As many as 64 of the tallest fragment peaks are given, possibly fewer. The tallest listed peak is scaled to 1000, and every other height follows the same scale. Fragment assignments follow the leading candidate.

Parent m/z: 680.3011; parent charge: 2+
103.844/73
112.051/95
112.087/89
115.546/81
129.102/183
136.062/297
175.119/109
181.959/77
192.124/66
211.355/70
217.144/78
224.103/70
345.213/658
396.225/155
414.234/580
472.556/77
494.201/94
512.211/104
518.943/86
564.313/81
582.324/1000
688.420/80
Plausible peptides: unknown

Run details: In terms of species, the sample is from Homo sapiens. Experimental condition: material: cultured cells (cell line). What were the spectra measured on? Q Exactive HF.